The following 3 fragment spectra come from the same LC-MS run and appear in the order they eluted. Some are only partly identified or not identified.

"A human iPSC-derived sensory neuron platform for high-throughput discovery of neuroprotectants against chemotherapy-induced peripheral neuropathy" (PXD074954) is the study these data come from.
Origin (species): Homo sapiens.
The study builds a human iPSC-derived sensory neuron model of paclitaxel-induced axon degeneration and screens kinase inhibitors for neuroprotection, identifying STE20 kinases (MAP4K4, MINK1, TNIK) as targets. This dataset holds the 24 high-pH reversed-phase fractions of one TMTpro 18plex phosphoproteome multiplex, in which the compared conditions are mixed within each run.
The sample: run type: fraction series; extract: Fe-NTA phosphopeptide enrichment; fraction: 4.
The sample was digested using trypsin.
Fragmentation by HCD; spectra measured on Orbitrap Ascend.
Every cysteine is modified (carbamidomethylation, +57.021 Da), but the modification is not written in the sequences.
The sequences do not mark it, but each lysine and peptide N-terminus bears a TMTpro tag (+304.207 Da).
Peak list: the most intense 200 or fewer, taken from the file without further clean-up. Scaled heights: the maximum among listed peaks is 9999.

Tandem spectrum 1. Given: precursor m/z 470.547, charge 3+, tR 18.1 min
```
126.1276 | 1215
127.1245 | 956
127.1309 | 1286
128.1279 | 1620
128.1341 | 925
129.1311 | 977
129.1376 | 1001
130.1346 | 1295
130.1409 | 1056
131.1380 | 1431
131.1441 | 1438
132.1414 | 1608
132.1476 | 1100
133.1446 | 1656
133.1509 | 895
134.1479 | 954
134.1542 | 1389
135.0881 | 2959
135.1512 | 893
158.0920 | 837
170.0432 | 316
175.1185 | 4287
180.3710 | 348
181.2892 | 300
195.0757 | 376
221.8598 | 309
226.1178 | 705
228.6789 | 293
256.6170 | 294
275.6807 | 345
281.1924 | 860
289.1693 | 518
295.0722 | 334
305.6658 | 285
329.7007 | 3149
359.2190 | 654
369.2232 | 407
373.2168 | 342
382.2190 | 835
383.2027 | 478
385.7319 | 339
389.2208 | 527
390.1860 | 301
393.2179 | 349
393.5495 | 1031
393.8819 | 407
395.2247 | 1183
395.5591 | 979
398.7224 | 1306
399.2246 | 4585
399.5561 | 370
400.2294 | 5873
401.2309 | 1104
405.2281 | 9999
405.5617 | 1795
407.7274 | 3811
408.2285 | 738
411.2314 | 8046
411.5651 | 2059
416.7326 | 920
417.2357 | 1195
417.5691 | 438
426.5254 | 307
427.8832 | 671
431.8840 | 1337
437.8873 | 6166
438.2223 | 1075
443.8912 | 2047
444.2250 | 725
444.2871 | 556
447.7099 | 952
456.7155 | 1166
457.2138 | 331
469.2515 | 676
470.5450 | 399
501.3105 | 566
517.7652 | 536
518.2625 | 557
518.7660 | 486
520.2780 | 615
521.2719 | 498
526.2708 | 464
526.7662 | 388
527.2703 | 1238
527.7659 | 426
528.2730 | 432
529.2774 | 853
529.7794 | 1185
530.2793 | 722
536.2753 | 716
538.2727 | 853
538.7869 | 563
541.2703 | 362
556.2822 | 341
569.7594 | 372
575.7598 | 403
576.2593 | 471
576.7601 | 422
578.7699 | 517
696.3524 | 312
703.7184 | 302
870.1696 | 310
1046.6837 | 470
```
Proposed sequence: no reliable match

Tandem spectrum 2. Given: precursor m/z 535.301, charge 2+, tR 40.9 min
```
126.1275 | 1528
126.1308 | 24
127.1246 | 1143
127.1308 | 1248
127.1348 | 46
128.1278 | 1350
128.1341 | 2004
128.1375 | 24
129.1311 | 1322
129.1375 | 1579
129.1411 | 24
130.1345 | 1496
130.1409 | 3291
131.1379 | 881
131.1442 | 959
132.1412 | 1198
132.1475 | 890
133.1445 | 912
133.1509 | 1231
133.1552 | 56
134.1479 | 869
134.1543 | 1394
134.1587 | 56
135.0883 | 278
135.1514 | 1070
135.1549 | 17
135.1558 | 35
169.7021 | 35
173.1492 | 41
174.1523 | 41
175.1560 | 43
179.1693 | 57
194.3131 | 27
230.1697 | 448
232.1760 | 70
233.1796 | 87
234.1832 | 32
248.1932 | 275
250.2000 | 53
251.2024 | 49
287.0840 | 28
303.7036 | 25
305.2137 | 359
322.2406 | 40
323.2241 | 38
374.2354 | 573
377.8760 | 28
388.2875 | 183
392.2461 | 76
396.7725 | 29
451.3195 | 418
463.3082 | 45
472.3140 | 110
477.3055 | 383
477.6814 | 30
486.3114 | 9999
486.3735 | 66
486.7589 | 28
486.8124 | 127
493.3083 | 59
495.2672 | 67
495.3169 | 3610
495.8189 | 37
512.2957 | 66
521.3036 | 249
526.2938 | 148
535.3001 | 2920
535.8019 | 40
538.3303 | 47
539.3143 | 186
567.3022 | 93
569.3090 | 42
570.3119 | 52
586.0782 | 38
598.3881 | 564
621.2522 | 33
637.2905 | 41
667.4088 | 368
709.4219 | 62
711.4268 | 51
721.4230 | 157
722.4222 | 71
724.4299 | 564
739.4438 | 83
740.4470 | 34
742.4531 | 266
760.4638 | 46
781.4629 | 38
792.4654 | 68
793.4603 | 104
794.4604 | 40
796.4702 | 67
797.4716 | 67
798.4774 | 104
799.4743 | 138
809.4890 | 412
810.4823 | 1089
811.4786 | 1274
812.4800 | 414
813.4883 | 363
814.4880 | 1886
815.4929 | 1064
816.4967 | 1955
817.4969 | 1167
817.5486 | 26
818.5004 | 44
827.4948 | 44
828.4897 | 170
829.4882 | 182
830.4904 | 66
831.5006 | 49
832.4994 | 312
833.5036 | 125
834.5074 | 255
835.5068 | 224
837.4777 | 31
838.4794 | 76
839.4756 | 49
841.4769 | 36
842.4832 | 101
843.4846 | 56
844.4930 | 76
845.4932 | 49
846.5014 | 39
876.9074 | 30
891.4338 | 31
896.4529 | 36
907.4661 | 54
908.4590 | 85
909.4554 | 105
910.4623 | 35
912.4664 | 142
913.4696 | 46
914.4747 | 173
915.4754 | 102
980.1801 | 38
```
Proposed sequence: not identified

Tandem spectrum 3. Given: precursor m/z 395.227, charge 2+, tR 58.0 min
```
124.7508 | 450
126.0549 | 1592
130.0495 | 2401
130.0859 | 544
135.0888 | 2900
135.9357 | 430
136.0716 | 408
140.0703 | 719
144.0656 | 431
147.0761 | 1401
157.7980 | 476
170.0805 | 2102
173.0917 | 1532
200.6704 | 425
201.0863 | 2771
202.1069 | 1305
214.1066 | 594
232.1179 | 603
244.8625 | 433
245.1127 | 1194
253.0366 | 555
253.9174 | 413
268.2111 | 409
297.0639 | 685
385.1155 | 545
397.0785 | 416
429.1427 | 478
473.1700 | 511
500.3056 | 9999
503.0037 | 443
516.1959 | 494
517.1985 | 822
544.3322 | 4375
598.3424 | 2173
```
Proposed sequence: unknown